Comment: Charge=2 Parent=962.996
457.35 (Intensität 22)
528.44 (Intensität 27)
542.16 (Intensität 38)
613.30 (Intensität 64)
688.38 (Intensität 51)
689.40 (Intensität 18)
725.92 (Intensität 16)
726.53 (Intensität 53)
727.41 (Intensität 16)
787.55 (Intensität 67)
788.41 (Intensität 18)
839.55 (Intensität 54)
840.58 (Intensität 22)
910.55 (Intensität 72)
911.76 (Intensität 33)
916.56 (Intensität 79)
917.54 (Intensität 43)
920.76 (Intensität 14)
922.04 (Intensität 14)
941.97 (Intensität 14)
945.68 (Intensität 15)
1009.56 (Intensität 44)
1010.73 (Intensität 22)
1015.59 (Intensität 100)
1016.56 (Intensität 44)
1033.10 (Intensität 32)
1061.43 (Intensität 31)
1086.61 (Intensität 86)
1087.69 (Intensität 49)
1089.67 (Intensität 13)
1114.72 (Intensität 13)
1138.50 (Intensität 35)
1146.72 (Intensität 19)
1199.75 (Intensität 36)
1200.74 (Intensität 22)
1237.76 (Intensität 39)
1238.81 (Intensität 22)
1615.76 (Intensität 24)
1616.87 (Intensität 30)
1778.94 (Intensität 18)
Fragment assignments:
| m/z | ion |
|---|---|
| 457.35 | y3 |
| 528.44 | y4 |
| 542.16 | b5 |
| 613.30 | b6 |
| 688.38 | y5 |
| 689.40 | y5 iso1 |
| 726.53 | b7 |
| 727.41 | b7 iso1 |
| 787.55 | y6 |
| 788.41 | y6 iso1 |
| 839.55 | b8 |
| 840.58 | b8 iso1 |
| 910.55 | b9 |
| 916.56 | y7 |
| 917.54 | y7 iso1 |
| 1009.56 | b10 |
| 1010.73 | b10 iso1 |
| 1015.59 | y8 |
| 1016.56 | y8 iso1 |
| 1086.61 | y9 |
| 1087.69 | y9 iso1 |
| 1138.50 | b11 |
| 1199.75 | y10 |
| 1200.74 | y10 iso1 |
| 1237.76 | b12 |
| 1238.81 | b12 iso1 |
| 1615.76 | b15 |
| 1778.94 | b16 |
Top hit: [+43.0058]-DAIQAALLAVEVC[+57.0215]AFYK
Conf.: 90%
PTMs: carbamylation on the N-terminus and carbamidomethylation on C13; Formula: C87H137N21O26S; Calculated monoisotopic mass: 1923.9764 Da; Explained intensity: 83%; Backbone bonds with an ion: 12 of 16; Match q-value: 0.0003; Protein's organism: Bacillus subtilis; Order taken from the database: D1-A5

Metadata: Organism of origin: Bacillus subtilis subsp. subtilis str. 168. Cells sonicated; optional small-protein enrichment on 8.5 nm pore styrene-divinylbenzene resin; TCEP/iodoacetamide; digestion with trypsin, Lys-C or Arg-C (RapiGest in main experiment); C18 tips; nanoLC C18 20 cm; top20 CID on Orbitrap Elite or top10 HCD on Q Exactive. Conditions of this sample: strain: 168 trp+; material: cells; extract: Lys-C digest; method: LTQ Orbitrap Elite, CID. The proteins had been digested by trypsin. Fragmentation was done with CID. Fragment tolerance: 0.5 m/z.